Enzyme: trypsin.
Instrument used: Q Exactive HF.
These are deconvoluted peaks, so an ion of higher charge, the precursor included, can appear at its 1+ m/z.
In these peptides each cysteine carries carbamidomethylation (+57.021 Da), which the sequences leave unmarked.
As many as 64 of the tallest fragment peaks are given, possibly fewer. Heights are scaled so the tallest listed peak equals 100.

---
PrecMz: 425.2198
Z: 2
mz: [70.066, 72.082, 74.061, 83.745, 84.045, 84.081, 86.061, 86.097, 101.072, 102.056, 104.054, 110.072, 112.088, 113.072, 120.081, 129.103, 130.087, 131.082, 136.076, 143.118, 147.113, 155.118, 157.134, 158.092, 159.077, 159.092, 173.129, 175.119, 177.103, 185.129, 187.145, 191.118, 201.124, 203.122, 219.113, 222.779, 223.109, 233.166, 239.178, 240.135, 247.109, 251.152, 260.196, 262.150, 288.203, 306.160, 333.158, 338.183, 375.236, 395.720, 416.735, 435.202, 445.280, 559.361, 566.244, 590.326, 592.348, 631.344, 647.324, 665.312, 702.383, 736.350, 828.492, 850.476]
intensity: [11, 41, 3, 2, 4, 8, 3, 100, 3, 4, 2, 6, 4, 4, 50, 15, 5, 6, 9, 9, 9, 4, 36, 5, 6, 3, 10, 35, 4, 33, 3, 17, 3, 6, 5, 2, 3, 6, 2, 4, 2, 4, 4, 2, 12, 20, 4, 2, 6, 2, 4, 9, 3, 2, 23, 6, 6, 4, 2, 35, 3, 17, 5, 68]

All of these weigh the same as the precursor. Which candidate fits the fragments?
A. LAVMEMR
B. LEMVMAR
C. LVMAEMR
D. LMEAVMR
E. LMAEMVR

Candidate A.

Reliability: confident
Peak assignments: 72.08 immonium V | 84.05 immonium E-18 | 86.10 immonium L/I | 102.06 immonium E | 104.05 immonium M | 112.09 immonium R-17 | 157.13 a2 | 158.09 y1-17 | 175.12 y1 | 185.13 b2 | 306.16 y2 | 333.16 y5^2+ | 435.20 y3 | 566.24 y4 | 665.31 y5 | 736.35 y6